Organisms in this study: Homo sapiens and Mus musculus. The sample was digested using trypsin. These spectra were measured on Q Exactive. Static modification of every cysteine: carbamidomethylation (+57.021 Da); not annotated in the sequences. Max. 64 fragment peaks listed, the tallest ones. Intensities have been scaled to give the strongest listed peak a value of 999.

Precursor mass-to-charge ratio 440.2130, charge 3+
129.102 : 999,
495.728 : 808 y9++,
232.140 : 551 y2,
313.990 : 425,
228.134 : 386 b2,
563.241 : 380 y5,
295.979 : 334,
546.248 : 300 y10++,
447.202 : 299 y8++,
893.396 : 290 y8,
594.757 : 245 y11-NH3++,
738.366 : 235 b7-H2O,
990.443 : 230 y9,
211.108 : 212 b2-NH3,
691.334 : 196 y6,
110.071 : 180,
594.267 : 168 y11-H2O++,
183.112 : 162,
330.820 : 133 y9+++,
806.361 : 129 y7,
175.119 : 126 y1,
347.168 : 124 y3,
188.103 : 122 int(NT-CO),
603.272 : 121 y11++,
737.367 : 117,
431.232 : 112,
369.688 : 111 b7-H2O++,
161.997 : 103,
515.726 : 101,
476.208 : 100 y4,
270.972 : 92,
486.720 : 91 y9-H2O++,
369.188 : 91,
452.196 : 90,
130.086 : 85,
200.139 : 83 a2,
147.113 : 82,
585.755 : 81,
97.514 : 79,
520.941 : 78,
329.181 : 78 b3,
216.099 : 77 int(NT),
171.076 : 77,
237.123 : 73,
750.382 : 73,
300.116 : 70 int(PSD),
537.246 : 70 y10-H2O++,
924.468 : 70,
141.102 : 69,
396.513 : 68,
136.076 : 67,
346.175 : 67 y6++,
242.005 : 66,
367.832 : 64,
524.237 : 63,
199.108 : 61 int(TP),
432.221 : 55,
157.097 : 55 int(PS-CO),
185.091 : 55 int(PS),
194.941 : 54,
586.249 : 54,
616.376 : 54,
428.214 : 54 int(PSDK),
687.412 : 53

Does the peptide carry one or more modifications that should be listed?
No, nothing to report.

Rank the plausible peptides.
LNTPSDKSEDGR - 0.99